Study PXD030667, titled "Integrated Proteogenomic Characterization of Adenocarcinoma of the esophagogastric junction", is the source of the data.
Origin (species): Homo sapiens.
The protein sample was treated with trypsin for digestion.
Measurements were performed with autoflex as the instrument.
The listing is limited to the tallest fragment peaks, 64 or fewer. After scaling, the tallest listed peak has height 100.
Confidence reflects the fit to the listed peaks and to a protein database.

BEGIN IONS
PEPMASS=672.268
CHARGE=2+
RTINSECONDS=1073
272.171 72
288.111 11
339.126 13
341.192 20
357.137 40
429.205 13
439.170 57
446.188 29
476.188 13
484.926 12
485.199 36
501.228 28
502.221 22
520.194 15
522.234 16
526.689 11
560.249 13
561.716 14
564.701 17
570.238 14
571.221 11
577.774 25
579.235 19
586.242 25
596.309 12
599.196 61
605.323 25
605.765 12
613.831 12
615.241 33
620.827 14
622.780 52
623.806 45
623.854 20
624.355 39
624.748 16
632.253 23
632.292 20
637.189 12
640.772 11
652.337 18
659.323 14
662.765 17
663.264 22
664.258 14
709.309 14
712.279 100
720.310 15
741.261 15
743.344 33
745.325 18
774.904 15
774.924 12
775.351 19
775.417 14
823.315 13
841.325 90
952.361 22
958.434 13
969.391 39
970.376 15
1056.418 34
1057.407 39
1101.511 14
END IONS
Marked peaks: 272.171 is y2 +PR, 439.170 is y3 +S(+79.97), 599.196 is y4 +C(+57.02), 712.279 is y5 +I, 841.325 is y6 +E, 969.391 is y7 +Q, 485.199 is y7^2+, 1056.418 is y8 +S, 579.235 is y9^2+ +T, 632.253 is b6, 745.325 is b7 +I, 341.192 is y3-98, 501.228 is y4-98, 743.344 is y6-98, 823.315 is y6-18, 952.361 is y7-17, 476.188 is y7-18^2+, 958.434 is y8-98, 520.194 is y8-17^2+, 570.238 is y9-18^2+, 357.137 is b4-18, 663.264 is precursor-18^2+, 446.188 is int(TSQE)
Best candidate: ADTSQEIC(+57.02)S(+79.97)PR, 99%
Monoisotopic mass: 1342.5224 Da
Explained intensity: 51%
Bond coverage: 8 of 10
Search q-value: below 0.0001
From protein: Nuclear pore complex protein Nup98-Nup96 (NUP98, P52948)
Protein positions: 1020-1030